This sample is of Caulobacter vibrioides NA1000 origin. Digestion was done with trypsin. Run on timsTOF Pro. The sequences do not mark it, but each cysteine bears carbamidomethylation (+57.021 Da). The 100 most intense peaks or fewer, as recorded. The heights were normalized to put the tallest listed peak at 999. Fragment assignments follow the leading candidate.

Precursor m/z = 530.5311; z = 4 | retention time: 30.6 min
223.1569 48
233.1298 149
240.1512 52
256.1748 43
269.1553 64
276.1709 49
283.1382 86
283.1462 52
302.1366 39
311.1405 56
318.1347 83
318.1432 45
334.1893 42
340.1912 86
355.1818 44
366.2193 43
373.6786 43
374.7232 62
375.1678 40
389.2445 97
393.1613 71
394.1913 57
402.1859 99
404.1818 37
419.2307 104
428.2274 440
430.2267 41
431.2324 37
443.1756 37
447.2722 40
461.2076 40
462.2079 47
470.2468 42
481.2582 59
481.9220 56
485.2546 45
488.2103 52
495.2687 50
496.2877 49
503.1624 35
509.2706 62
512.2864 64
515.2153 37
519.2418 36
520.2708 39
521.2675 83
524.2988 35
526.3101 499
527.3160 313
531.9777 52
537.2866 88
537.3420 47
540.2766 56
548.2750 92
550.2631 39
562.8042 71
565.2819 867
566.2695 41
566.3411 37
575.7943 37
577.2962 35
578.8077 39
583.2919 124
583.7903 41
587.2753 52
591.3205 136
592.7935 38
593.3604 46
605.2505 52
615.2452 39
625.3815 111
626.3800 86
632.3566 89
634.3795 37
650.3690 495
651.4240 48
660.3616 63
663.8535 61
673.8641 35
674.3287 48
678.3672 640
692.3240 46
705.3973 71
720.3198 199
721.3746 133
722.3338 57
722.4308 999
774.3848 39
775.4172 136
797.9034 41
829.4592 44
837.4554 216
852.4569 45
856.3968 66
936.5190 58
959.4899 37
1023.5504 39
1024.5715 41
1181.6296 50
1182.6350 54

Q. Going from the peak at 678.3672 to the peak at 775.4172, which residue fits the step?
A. Taking the difference yields 97.0500, in agreement with proline (P), residue mass 97.0528.

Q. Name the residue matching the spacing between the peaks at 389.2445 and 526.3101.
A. The peaks are 137.0656 apart, matching histidine (H) with residue mass 137.0589.

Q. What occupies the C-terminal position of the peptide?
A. The residue is arginine (R).

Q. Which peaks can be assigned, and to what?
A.
276.1709  y2
389.2445  y3
526.3101  y4
625.3815  y5
722.4308  y6
837.4554  y7
419.2307  y7++
936.5190  y8
1023.5504  y9
512.2864  y9++
562.8042  y10++
1181.6296  y11
591.3205  y11++
721.3746  y13++
481.2582  y13+++
256.1748  b2
428.2274  b4
565.2819  b5
283.1462  b5++
678.3672  b6
775.4172  b7
705.3973  y6-NH3
663.8535  y12-H2O++
660.3616  b6-H2O
540.2766  b10-NH3++
583.2919  b11-H2O++
537.2866  a5
650.3690  a6
302.1366  SVD internal
318.1432  PYG internal
334.1893  PVH internal
447.2722  PVHI internal
527.3160  y4 isotope
583.7903  b11-H2O++ isotope
626.3800  y5 isotope
1182.6350  y11 isotope

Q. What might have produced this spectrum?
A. VRGDHLPYGTSVDPVHITR (confidence 0.99)